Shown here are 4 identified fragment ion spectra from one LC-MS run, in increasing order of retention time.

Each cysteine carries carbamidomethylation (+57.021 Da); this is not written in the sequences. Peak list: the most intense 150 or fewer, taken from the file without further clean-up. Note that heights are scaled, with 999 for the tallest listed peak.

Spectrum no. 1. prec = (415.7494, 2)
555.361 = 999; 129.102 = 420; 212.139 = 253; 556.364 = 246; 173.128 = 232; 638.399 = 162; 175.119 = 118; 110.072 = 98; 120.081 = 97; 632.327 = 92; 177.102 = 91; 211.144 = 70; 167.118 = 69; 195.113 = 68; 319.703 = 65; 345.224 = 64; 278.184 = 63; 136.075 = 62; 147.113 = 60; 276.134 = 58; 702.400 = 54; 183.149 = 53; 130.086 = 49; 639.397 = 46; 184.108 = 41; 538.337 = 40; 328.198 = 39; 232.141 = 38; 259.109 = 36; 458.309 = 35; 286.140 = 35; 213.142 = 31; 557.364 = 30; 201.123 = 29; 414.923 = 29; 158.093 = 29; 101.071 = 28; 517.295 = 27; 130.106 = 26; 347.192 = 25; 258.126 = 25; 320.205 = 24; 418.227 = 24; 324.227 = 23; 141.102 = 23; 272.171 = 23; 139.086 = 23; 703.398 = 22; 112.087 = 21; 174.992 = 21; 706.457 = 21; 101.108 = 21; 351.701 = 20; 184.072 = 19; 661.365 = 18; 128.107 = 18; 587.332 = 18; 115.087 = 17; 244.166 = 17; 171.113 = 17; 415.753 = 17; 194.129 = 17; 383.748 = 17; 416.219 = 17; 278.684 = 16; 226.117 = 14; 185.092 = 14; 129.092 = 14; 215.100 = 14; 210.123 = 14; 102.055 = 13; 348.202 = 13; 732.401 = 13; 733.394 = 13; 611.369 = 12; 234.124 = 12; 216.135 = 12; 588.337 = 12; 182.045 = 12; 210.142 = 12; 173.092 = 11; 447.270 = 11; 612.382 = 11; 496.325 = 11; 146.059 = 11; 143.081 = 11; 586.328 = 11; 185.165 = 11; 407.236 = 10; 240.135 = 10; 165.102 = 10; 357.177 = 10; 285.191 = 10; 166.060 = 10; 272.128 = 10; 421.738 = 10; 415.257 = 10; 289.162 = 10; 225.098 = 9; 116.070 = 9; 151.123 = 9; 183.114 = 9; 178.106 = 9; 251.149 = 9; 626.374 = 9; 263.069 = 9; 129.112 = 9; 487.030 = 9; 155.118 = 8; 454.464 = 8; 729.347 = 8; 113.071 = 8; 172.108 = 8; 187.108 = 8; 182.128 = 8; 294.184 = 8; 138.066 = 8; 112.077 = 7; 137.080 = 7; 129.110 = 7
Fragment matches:
mz,ion
175.12,y1
232.14,y2
345.22,y3
458.31,y4
555.36,y5
278.18,y5 2+
702.40,y6
351.70,y6 2+
276.13,b2
158.09,y1-NH3
328.20,y3-NH3
538.34,y5-NH3
638.40,y6-CH4SO
319.70,y6-CH4SO 2+
212.14,b2-CH4SO
258.13,b2-H2O
259.11,b2-NH3
101.11,a1
383.75,p-CH4SO 2+
407.24,p-NH3 2+
415.75,p 2+
324.23,internal-PII
112.09,immonium R-NH3
129.11,immonium R
213.14,b2-CH4SO M+1
278.68,y5 2+ M+1
320.21,y6-CH4SO 2+ M+1
556.36,y5 M+1
557.36,y5 M+2
639.40,y6-CH4SO M+1
703.40,y6 M+1
Proposed sequence: KM(ox)PIIGR
Match confidence: almost certain
Precursor mass error: -0.2 ppm; Matched intensity: 51%; Taxon: Homo sapiens; Precursor neutral mass: 829.484 Da

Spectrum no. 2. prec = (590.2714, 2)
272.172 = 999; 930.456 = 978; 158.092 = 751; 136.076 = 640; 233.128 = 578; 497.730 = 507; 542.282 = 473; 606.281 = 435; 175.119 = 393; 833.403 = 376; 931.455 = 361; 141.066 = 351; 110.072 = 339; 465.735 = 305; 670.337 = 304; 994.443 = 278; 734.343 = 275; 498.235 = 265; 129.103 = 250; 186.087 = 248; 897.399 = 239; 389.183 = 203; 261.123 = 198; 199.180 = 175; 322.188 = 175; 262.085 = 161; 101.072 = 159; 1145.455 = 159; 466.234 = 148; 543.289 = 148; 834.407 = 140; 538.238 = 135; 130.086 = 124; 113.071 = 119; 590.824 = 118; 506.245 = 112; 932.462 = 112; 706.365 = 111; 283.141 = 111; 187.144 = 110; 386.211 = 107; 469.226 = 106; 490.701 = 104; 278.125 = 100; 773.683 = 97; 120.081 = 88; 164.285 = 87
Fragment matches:
mz,ion
175.12,y1
322.19,y2
469.23,y3
606.28,y4
734.34,y5
897.40,y6
994.44,y7
497.73,y7 2+
186.09,b2
283.14,b3
542.28,y4-CH4SO
833.40,y6-CH4SO
930.46,y7-CH4SO
465.74,y7-CH4SO 2+
158.09,a2
233.13,internal-PY-CO
261.12,internal-PY
389.18,internal-PYQ
101.07,immonium Q
110.07,immonium H
120.08,immonium F
136.08,immonium Y
466.23,y7-CH4SO 2+ M+1
498.24,y7 2+ M+1
543.29,y4-CH4SO M+1
834.41,y6-CH4SO M+1
931.46,y7-CH4SO M+1
932.46,y7-CH4SO M+2
Proposed sequence: NAPYQHM(ox)FR
Match confidence: almost certain
Precursor mass error: -0.7 ppm; Matched intensity: 71%; Taxon: Homo sapiens; Precursor neutral mass: 1178.528 Da

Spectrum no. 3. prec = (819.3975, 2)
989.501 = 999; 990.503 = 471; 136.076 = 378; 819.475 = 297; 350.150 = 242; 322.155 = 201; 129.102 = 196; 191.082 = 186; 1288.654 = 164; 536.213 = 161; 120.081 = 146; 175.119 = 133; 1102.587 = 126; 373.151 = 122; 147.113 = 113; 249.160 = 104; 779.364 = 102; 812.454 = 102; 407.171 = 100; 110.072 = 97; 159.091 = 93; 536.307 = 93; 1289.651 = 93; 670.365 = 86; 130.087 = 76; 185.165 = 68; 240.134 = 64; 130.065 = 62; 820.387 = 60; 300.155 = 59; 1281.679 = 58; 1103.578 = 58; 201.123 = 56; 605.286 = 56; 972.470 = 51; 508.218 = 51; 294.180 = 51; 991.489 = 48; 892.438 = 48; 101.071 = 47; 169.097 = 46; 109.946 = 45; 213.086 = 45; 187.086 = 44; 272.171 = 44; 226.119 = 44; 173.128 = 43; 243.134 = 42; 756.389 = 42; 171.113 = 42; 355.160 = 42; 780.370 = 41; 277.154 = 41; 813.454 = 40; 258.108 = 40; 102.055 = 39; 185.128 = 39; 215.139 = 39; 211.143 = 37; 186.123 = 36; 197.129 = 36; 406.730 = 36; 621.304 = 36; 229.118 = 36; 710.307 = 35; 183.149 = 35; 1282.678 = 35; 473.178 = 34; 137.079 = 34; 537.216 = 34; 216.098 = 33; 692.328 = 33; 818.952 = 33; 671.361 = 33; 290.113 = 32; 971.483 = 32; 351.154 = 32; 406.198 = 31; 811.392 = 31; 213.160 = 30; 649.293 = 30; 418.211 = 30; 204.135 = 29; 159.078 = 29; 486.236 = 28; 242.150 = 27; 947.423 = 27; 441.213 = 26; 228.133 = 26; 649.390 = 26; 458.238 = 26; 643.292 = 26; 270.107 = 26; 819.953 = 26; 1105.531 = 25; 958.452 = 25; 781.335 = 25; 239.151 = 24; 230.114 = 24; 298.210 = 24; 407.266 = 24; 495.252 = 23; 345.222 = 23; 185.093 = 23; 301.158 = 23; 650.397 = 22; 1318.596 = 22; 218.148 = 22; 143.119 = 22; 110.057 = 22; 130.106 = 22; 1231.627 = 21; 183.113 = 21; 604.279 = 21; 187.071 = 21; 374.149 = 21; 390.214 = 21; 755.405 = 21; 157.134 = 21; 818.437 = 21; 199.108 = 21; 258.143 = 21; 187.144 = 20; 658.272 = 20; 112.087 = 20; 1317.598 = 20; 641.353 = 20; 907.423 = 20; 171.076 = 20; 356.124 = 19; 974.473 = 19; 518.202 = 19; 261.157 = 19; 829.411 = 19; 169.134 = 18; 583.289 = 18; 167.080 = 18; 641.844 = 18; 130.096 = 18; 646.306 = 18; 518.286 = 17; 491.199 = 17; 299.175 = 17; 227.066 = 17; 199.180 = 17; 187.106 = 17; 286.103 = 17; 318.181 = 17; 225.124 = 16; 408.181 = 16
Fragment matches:
mz,ion
175.12,y1
390.21,y3
692.33,y6
779.36,y7
892.44,y8
989.50,y9
495.25,y9 2+
1102.59,y10
1231.63,y11
1288.65,y12
350.15,b2
407.17,b3
536.21,b4
649.29,b5
971.48,y9-H2O
972.47,y9-NH3
518.20,b4-H2O
322.16,a2
508.22,a4
621.30,a5
159.08,internal-GE-CO
173.13,internal-IS-CO
183.11,internal-IS-H2O
183.15,internal-IP-CO
187.07,internal-GE
201.12,internal-IS
211.14,internal-IP
215.14,internal-EI-CO
216.10,internal-SQ
225.12,internal-EI-H2O
230.11,internal-QT
243.13,internal-EI
300.16,internal-GEI
373.15,internal-WGE
486.24,internal-WGEI
101.07,immonium Q
102.06,immonium E
112.09,immonium R-NH3
136.08,immonium Y
159.09,immonium W
137.08,immonium Y M+1
301.16,internal-GEI M+1
351.15,b2 M+1
537.22,b4 M+1
780.37,y7 M+1
990.50,y9 M+1
1289.65,y12 M+1
Proposed sequence: YWGEIPISSSQTNR
Match confidence: almost certain
Precursor mass error: -2.5 ppm; Matched intensity: 52%; Taxon: Homo sapiens; Precursor neutral mass: 1636.780 Da

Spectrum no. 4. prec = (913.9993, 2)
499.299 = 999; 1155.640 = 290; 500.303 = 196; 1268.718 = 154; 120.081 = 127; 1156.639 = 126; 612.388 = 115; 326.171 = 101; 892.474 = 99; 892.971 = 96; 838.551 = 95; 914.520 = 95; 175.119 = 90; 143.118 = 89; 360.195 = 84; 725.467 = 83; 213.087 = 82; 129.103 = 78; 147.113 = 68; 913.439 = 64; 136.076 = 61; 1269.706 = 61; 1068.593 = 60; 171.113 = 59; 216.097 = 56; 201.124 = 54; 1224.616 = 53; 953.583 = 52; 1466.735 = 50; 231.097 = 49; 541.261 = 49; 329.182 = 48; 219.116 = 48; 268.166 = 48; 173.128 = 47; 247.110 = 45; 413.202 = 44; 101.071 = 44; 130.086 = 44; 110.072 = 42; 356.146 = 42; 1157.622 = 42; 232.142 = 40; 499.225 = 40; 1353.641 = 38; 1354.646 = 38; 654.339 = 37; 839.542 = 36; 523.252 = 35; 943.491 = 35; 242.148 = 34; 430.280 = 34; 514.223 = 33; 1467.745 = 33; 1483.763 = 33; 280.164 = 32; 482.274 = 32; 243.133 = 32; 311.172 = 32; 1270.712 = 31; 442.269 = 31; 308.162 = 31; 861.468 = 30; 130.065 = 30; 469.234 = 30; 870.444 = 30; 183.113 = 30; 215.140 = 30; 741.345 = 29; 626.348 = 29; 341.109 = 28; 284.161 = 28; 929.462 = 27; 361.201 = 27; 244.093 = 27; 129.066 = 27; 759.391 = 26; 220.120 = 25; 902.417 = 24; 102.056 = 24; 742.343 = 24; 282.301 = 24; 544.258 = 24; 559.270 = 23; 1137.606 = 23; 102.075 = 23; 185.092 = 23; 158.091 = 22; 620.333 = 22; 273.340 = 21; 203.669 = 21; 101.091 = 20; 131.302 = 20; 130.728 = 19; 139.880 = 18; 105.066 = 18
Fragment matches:
mz,ion
175.12,y1
232.14,y2
499.30,y5
612.39,y6
725.47,y7
838.55,y8
953.58,y9
1068.59,y10
1155.64,y11
1268.72,y12
231.10,b2
559.27,b5
759.39,b7
158.09,y1-NH3
482.27,y5-NH3
1137.61,y11-H2O
626.35,y12-NH3 2+
213.09,b2-H2O
326.17,b3-H2O
413.20,b4-H2O
541.26,b5-H2O
654.34,b6-H2O
102.06,a1
143.12,internal-GL-CO
171.11,internal-GL
173.13,internal-LS-CO
183.11,internal-LS-H2O
201.12,internal-LS
215.14,internal-TL
216.10,internal-SQ
242.15,internal-QI
268.17,internal-IPG
311.17,internal-LSQ-H2O
329.18,internal-LSQ
442.27,internal-LSQI
101.07,immonium Q
500.30,y5 M+1
1156.64,y11 M+1
Proposed sequence: ETLSQISDDLLIPGLGR
Match confidence: almost certain
Precursor mass error: +3.0 ppm; Matched intensity: 60%; Taxon: Homo sapiens; Precursor neutral mass: 1825.984 Da

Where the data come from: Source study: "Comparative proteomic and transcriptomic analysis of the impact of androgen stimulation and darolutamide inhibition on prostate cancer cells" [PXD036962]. Organism(s): Homo sapiens. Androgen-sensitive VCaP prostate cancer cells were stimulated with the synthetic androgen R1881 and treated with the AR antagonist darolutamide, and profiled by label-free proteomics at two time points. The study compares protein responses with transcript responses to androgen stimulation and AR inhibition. Sample conditions: strain: VCaP; material: prostate cancer cell line. Enzyme: trypsin. Fragment spectra were generated by HCD and measured on Q Exactive Plus.